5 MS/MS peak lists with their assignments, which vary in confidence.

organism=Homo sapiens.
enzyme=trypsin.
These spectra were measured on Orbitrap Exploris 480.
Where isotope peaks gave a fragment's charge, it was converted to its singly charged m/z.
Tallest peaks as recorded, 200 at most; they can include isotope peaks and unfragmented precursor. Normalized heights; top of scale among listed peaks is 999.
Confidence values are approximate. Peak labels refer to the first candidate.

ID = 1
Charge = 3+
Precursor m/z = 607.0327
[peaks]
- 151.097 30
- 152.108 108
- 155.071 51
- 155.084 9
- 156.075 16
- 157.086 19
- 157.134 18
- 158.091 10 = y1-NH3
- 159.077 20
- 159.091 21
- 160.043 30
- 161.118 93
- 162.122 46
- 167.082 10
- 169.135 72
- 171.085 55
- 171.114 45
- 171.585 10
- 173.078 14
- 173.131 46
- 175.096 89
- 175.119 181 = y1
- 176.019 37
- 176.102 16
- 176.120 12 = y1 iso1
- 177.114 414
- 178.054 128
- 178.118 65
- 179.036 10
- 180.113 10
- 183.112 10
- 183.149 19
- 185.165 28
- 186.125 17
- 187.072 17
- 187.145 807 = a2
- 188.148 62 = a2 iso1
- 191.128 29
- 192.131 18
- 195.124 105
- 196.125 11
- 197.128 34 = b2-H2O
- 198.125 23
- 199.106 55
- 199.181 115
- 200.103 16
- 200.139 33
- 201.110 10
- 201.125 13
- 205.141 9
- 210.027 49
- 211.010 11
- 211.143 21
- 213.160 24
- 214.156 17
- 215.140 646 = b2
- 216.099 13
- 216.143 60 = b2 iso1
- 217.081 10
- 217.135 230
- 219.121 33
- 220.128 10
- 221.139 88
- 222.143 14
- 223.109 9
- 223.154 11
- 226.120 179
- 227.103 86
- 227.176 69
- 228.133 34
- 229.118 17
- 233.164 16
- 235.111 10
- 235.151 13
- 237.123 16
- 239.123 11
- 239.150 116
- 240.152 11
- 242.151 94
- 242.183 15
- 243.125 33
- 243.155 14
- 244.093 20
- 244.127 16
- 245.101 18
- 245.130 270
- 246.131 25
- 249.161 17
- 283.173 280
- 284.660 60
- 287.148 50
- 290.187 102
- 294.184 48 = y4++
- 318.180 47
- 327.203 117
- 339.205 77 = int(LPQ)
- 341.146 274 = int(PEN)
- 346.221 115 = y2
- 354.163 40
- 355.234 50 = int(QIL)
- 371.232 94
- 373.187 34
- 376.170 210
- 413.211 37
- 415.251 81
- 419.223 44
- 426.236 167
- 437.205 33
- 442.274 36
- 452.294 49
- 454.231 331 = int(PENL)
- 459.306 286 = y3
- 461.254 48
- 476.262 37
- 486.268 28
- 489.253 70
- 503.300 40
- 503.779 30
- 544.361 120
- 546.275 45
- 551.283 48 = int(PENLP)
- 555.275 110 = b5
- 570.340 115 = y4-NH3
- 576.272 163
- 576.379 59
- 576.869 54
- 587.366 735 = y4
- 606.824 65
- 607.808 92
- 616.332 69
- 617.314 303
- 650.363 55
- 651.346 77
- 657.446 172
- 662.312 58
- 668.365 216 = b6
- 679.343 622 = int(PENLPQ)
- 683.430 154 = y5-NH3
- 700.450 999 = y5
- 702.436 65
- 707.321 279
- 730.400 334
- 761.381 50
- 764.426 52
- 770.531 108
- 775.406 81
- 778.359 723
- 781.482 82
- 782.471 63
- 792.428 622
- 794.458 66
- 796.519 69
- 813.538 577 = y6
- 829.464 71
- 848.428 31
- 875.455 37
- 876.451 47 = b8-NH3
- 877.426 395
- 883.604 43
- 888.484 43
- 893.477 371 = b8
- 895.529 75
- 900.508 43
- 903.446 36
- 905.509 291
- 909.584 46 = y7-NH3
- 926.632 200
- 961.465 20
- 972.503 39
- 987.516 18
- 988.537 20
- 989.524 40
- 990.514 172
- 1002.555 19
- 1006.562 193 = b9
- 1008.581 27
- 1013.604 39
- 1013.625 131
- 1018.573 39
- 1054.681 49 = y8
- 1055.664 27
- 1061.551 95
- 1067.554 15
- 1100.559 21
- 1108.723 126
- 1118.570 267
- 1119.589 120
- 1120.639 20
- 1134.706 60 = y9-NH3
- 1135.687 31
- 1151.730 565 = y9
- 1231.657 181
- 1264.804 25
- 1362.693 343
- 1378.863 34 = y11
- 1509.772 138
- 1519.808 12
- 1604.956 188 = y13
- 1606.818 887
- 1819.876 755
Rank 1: ITPENLPQILLQLK(carb)R (very likely)
Formula: C82H143N23O23; Error: +2.0 ppm; Matched intensity: 36%

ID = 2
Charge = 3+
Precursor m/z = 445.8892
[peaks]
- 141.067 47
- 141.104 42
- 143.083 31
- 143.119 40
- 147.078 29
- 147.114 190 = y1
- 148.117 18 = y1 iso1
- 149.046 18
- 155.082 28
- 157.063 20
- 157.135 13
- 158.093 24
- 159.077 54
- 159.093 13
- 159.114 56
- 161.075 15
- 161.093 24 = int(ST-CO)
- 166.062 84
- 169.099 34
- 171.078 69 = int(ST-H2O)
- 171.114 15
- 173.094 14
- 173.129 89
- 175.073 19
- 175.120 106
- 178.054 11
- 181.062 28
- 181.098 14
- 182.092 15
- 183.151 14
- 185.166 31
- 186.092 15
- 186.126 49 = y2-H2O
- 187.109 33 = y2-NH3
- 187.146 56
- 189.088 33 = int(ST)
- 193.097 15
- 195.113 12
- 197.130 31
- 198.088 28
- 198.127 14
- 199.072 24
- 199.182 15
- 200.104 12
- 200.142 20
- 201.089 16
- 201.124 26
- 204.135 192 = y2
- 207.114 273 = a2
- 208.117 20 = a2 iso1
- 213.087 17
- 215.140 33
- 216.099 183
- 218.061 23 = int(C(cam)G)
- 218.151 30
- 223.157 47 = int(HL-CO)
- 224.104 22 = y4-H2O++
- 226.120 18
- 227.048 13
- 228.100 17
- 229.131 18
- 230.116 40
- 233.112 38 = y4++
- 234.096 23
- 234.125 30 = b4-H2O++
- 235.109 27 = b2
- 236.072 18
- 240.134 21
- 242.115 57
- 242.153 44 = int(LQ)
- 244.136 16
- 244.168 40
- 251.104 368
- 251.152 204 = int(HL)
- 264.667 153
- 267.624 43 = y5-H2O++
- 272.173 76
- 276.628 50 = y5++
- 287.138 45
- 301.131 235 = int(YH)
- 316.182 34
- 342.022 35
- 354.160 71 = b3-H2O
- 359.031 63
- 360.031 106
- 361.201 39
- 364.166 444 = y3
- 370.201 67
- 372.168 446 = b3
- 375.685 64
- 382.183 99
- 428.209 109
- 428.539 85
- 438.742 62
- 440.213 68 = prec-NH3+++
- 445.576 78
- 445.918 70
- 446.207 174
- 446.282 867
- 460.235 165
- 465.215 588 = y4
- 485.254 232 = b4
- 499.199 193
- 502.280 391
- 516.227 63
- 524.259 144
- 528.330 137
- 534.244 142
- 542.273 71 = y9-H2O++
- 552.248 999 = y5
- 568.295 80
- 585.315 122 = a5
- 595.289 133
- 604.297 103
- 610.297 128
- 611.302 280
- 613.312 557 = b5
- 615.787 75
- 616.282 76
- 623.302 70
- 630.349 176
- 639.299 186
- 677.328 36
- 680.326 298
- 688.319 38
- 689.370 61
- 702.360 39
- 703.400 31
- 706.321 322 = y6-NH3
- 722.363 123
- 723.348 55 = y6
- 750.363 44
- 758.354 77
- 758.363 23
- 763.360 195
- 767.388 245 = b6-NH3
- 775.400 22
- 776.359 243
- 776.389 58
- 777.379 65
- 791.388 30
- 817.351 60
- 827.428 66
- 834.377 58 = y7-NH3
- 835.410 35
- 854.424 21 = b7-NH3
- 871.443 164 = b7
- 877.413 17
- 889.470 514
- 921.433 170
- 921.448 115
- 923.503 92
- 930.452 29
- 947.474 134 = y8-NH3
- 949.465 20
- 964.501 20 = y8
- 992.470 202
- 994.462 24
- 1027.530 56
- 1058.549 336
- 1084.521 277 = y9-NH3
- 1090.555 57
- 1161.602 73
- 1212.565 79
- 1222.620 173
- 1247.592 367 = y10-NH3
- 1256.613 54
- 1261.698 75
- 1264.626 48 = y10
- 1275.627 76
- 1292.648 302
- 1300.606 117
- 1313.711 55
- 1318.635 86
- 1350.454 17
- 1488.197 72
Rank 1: AYHLQK(carb)STC(cam)GK (very likely)
Formula: C56H90N18O18S; Error: +4.2 ppm; Matched intensity: 38%

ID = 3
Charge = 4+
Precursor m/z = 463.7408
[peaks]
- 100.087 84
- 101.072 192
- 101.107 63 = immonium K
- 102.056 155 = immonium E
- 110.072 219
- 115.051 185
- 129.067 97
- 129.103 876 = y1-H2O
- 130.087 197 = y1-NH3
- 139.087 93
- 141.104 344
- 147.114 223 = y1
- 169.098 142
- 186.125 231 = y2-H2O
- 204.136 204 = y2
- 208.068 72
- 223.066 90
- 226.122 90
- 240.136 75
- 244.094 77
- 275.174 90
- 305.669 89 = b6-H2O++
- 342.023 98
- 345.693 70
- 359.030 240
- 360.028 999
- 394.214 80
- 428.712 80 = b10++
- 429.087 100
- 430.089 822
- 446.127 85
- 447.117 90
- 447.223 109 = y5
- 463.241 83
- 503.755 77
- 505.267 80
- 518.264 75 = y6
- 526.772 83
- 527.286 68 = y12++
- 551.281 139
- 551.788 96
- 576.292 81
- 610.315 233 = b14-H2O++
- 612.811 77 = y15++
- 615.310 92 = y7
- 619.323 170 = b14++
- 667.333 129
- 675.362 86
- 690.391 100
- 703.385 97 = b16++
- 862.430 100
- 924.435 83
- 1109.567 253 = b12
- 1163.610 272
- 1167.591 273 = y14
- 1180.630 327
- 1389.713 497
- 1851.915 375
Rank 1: K(cam)KAEGGGGGGRPGAPAAGDGK (long shot); alternatively KK(cam)AEGGGGGGRPGAPAAGDGK (long shot); alternatively (cam)-KKAEGGGGGGRPGAPAAGDGK (long shot); alternatively KKAE(cam)GGGGGGRPGAPAAGDGK (long shot)
These differ only in where the modification sits.

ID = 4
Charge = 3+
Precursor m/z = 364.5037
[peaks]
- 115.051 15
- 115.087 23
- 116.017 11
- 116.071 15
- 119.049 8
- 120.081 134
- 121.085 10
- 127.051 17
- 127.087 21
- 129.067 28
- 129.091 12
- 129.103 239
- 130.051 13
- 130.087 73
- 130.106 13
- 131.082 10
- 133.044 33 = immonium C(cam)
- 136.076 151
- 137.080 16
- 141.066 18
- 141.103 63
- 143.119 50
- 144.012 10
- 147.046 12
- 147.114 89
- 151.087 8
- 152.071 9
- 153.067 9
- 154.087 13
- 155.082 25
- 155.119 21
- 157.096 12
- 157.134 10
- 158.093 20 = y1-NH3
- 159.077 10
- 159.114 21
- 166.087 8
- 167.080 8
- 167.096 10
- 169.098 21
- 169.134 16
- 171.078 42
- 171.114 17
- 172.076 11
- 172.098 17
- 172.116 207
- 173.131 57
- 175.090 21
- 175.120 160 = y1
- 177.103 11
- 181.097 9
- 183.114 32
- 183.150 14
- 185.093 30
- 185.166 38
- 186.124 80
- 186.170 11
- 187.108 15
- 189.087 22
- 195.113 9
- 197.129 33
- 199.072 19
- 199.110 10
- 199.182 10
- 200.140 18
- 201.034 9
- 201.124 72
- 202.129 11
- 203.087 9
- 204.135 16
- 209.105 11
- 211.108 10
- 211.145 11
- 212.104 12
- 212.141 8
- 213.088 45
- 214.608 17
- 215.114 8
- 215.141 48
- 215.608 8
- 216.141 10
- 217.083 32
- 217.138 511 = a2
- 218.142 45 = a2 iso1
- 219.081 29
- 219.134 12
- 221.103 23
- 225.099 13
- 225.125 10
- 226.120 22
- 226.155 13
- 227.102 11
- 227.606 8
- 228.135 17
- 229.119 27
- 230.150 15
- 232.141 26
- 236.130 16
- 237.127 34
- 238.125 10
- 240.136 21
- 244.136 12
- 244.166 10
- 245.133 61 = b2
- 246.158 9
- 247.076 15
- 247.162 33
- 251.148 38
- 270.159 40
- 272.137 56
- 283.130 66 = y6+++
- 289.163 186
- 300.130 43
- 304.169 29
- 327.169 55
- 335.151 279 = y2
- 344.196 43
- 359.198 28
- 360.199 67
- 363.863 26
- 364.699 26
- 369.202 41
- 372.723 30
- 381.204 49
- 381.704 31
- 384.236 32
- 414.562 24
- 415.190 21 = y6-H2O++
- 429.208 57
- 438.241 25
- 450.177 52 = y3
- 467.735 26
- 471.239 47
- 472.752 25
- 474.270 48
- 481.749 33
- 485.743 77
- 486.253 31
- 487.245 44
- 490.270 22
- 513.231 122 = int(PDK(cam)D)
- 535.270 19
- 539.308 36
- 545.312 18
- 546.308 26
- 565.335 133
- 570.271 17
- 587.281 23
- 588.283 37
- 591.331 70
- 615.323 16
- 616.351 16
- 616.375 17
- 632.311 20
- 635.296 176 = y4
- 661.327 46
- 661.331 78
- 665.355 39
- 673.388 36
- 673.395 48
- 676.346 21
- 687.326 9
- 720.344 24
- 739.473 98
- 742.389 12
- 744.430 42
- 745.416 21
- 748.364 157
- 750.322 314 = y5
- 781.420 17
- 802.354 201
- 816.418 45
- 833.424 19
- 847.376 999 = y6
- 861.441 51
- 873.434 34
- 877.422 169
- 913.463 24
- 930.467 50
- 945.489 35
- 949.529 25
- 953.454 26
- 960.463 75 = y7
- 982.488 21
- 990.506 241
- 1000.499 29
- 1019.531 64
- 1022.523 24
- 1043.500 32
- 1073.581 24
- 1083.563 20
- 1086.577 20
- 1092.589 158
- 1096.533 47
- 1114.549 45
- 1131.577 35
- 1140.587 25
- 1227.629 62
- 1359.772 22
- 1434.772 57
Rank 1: MLPDK(cam)DC(cam)R (likely)

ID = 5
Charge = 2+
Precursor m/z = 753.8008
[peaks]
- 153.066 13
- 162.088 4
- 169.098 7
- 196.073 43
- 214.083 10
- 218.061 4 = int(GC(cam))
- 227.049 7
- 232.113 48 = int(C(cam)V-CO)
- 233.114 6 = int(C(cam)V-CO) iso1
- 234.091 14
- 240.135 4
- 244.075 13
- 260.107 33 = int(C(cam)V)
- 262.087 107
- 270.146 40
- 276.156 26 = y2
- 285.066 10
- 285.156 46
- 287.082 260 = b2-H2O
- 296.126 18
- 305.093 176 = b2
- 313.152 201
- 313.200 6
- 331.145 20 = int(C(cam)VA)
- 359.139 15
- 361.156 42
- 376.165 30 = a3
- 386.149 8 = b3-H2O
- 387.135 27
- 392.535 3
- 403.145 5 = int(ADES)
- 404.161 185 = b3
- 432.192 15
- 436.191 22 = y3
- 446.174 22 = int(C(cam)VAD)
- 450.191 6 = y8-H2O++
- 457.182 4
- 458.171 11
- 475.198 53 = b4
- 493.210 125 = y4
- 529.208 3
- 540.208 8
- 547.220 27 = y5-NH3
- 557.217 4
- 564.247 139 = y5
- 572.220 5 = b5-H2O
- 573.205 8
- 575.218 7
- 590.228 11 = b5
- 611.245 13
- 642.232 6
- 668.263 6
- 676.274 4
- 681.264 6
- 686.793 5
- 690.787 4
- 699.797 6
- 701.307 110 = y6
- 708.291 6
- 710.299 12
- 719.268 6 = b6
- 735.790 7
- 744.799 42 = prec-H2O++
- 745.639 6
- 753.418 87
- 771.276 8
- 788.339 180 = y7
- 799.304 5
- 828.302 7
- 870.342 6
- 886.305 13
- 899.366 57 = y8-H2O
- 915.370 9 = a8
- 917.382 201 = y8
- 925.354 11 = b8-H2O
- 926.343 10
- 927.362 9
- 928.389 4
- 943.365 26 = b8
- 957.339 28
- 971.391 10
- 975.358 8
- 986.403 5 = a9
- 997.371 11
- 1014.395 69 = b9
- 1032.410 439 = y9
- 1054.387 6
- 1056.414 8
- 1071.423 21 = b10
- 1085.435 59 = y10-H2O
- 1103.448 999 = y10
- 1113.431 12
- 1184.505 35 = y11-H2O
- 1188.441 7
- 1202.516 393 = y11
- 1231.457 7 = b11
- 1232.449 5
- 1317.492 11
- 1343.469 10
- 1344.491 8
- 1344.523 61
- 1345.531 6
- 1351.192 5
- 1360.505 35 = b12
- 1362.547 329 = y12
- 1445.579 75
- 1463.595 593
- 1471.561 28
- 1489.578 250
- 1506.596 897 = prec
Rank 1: (carb)-TC(cam)VADESHAGC(cam)EK (likely)